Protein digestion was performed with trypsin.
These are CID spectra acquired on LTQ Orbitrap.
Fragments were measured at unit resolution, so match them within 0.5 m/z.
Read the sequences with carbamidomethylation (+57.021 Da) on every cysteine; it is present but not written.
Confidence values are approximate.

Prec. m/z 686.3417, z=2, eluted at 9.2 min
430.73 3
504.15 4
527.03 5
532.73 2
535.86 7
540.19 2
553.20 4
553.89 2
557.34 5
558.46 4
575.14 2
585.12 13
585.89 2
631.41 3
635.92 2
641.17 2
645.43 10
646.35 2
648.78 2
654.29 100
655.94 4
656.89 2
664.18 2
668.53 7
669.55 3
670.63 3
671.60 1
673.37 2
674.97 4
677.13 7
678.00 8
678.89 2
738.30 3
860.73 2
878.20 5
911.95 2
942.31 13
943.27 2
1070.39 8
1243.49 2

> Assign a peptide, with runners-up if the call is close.
TTVQGM[Oxidation]YNSARK (prob. 99%)

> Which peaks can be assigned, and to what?
y8+ (942.31), y10++ (585.12), y9+ (1070.39), y9++ (535.86), y5-H2O+ (557.34), y6+ (738.30), y8+ M+1 (943.27)

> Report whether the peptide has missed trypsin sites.
Missed after R11; count 1.

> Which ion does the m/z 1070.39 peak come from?
The peak at m/z 1070.39 comes from y9+, that is, the last 9 residues (QGMYNSARK), charge 1+.

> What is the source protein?
UPF0251 protein C8U37_10850 (C8U37_10850, A0A2T5IL03), residues 64 to 75.